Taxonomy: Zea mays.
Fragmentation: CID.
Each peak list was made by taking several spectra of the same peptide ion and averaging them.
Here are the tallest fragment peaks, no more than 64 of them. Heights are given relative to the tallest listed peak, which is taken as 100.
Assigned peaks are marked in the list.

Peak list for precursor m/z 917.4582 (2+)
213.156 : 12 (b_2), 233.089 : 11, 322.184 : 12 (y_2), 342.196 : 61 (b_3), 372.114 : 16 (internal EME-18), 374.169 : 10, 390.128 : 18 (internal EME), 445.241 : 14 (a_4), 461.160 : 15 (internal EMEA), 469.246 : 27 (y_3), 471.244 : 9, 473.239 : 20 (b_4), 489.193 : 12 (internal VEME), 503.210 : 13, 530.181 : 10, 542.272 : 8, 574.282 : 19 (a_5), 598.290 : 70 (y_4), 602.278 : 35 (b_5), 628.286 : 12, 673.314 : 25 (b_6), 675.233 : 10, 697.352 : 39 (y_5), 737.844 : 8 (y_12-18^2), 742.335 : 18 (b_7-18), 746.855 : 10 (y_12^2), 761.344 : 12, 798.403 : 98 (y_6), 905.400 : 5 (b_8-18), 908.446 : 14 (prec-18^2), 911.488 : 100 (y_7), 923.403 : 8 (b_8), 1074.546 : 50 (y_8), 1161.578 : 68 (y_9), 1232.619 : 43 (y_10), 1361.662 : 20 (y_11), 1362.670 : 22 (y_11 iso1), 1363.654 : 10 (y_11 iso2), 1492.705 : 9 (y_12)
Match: LVEMEASYLTVEFFR 0.99
Mods: none | Elemental formula: C85H128N18O25S | Explained intensity: 90%